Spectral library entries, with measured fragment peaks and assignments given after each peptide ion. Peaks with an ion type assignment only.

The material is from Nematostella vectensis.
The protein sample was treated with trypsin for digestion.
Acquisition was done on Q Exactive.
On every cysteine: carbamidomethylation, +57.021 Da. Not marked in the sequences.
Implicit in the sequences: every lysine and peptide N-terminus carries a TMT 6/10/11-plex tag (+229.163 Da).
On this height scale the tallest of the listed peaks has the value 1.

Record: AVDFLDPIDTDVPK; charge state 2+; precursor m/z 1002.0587
[120.081, 0.016] [imm. F]
[183.149, 0.028] [int PI-CO]
[211.143, 0.019] [int PI]
[230.169, 0.336] [cleaved tag]
[273.211, 0.079] [a1+]
[301.206, 0.219] [b1+]
[326.169, 0.056] [int LDP]
[372.279, 0.053] [a2+]
[376.274, 0.146] [y1+]
[400.274, 0.150] [b2+]
[441.196, 0.014] [int DPID]
[473.327, 1.000] [y2+]
[515.301, 0.495] [b3+]
[542.244, 0.066] [int PIDTD]
[554.384, 0.022] [y3-H2O+]
[572.394, 0.285] [y3+]
[634.374, 0.032] [a4+]
[641.312, 0.020] [int PIDTDV]
[662.368, 0.213] [b4+]
[687.421, 0.031] [y4+]
[747.458, 0.040] [a5+]
[775.452, 0.141] [b5+]
[788.468, 0.114] [y5+]
[872.467, 0.017] [b6-H2O+]
[890.478, 0.766] [b6+]
[903.495, 0.049] [y6+]
[987.533, 0.038] [b7+]
[1095.621, 0.021] [y8-H2O+]
[1100.614, 0.029] [b8+]
[1113.630, 0.246] [y8+]
[1215.641, 0.075] [b9+]
[1228.656, 0.043] [y9+]
[1341.743, 0.016] [y10+]
[1413.706, 0.014] [b11-H2O+]
[1431.715, 0.120] [b11+]
[1488.811, 0.028] [y11+]
[1530.784, 0.037] [b12+]
[1603.834, 0.013] [y12+]
Probability: 99%

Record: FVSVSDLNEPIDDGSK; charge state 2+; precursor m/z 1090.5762
[120.081, 0.021] [imm. F]
[187.107, 0.020] [int VS]
[230.169, 1.000] [cleaved tag]
[244.091, 0.021] [int NE]
[349.243, 0.169] [a1+]
[376.274, 0.258] [y1+]
[377.237, 0.552] [b1+]
[441.198, 0.021] [int PIDD]
[448.310, 0.122] [a2+]
[463.306, 0.076] [y2+]
[476.305, 0.382] [b2+]
[502.318, 0.026] [y3-H2O+]
[520.327, 0.860] [y3+]
[535.344, 0.032] [a3+]
[545.328, 0.057] [b3-H2O+]
[563.337, 0.424] [b3+]
[617.344, 0.016] [y4-H2O+]
[634.410, 0.090] [a4+]
[635.354, 0.396] [y4+]
[644.396, 0.058] [b4-H2O+]
[662.404, 0.161] [b4+]
[749.437, 0.100] [b5+]
[750.381, 0.134] [y5+]
[846.454, 0.033] [b6-H2O+]
[863.463, 0.040] [y6+]
[864.463, 0.479] [b6+]
[942.509, 0.032] [y7-H2O+]
[960.516, 0.496] [y7+]
[977.546, 0.102] [b7+]
[1071.549, 0.049] [y8-H2O+]
[1192.629, 0.039] [a9+]
[1203.607, 0.098] [y9+]
[1220.630, 0.161] [b9+]
[1316.682, 0.101] [y10+]
[1430.764, 0.015] [b11+]
[1518.744, 0.067] [y12+]
[1545.794, 0.017] [b12+]
[1617.813, 0.016] [y13+]
[1660.807, 0.030] [b13+]
[1704.833, 0.025] [y14+]
Probability: 99%

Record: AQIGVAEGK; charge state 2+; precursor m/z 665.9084
[101.071, 0.014] [imm. Q]
[214.154, 0.025] [int QI-CO]
[230.169, 1.000] [cleaved tag]
[242.149, 0.013] [int QI]
[273.211, 0.188] [a1+]
[299.170, 0.015] [int QIG]
[301.206, 0.386] [b1+]
[376.275, 0.124] [y1+]
[401.270, 0.114] [a2+]
[429.265, 0.666] [b2+]
[433.296, 0.585] [y2+]
[506.802, 0.012] [y8-H2O++]
[514.354, 0.164] [a3+]
[542.348, 0.239] [b3+]
[544.328, 0.020] [y3-H2O+]
[562.338, 0.188] [y3+]
[599.370, 0.290] [b4+]
[633.375, 0.347] [y4+]
[670.442, 0.108] [a5+]
[698.437, 0.265] [b5+]
[732.443, 0.097] [y5+]
[741.480, 0.015] [a6+]
[769.474, 0.172] [b6+]
[789.464, 0.533] [y6+]
[870.520, 0.033] [a7+]
[898.515, 0.178] [b7+]
[902.547, 0.220] [y7+]
[955.539, 0.040] [b8+]
[1012.599, 0.021] [y8-H2O+]
[1013.581, 0.061] [y8-NH3+]
[1030.606, 0.139] [y8+]
Probability: 99%